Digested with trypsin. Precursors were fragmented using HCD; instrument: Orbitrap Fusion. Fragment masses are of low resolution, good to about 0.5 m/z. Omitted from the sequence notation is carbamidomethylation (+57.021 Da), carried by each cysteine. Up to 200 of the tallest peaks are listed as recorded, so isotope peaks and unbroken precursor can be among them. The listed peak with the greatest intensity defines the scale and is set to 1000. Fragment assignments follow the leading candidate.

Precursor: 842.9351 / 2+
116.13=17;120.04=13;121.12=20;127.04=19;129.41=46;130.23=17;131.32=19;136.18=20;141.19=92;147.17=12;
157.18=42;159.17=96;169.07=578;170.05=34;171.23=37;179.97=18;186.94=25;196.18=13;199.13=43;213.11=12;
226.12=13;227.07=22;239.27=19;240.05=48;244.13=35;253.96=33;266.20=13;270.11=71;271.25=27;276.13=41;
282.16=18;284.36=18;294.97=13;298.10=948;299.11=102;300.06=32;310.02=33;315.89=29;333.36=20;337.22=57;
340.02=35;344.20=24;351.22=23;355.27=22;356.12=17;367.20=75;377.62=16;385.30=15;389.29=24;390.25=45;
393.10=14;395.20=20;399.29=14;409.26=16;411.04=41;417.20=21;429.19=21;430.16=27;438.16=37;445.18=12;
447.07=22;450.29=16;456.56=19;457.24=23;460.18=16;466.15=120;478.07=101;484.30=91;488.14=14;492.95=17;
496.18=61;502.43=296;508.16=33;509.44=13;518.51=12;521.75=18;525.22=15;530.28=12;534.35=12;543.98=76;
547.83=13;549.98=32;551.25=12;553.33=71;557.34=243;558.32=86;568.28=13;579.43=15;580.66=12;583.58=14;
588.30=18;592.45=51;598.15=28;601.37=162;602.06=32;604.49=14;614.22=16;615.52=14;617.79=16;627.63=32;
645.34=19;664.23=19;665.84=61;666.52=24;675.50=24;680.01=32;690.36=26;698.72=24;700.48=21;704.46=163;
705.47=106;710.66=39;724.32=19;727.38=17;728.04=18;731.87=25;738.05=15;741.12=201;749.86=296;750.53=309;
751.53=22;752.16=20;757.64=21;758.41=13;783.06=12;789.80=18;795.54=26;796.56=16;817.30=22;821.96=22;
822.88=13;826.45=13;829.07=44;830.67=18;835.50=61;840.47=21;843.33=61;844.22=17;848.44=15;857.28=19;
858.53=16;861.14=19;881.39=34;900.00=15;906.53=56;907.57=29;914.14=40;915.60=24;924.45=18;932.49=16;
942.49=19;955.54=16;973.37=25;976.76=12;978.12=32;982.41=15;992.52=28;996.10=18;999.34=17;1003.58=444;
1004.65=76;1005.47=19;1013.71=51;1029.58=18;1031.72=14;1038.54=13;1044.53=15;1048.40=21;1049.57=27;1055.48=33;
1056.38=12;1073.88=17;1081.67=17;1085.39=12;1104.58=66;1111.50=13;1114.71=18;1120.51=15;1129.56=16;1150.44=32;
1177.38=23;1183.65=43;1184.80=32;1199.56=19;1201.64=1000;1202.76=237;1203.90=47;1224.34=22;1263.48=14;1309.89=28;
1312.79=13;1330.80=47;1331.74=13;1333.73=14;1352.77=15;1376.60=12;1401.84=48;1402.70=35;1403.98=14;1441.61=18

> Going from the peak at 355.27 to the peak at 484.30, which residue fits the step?
Observed difference: 129.03. Matching residue: glutamate (E). Residue mass: 129.04.

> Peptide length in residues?
The peptide is 16 residues long.

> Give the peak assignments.
ion	m/z
a2	159.17
b2-H2O	169.07
y2	276.13
b4-H2O	337.22
b4	355.27
y3	389.29
b5-H2O	466.15
b5	484.30
y9++	502.43
a6	553.33
y5	557.34
y5 iso1	558.32
y11++	601.37
y6	704.46
y14-H2O++	741.12
y14++	749.86
y7	835.50
y8	906.53
y8 iso1	907.57
y9	1003.58
y9 iso1	1004.65
y10	1104.58
y11-H2O	1183.65
y11-H2O iso1	1184.80
y11	1201.64
y11 iso1	1202.76
y12	1330.80
y12 iso1	1331.74
y13	1401.84
y13 iso1	1402.70

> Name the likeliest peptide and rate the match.
- SVPAEPTPAMFPALEK, near certain, 99%

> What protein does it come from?
Aminotransferase (BK022_11940, A0A1S1P5F4), residues 142 to 157.

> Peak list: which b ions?
b4 and b5.